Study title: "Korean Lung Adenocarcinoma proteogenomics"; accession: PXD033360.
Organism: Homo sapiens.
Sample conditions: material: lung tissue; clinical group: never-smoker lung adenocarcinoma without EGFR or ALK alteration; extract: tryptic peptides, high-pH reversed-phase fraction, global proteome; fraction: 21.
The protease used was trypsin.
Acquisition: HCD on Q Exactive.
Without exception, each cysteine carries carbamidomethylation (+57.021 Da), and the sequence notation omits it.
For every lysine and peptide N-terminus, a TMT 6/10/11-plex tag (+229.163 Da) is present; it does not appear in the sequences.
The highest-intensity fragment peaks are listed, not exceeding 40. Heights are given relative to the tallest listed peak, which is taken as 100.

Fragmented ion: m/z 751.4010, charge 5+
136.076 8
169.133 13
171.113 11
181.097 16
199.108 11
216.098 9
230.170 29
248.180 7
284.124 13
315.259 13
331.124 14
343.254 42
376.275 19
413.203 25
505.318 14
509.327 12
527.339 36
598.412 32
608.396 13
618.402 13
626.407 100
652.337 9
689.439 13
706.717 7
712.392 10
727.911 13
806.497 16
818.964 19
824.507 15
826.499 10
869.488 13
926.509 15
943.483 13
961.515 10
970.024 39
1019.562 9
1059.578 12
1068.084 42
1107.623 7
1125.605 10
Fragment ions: 376.275: y1, 505.318: y2, 618.402: y3, 689.439: y4, 826.499: y5, 727.911: y10^2, 343.254: b1, 527.339: b3, 626.407: b4, 824.507: b6, 818.964: y12-H2O^2, 509.327: b3-H2O, 608.396: b4-H2O, 806.497: b6-H2O, 1107.623: b9-H2O, 315.259: a1, 598.412: a4, 171.113: PT-CO internal, 181.097: PT-H2O internal, 199.108: PT internal, 216.098: SQ internal, 331.124: SQD internal, 413.203: PTVD internal, 230.170: tag ion
Best candidate: LPSVPTVDSVSQDPVSNM(ox)SITERLEHALEK
Conf.: 90%
Formula: C156[13C]8H272N40[15N]2O55S
Calculated monoisotopic mass: 3751.9708 Da
Precursor mass error: -0.6 ppm
Explained intensity: 68%
Species: Homo sapiens
Stretches of unproven order: P2-S3, P5-T6, V7-I20, T21-E25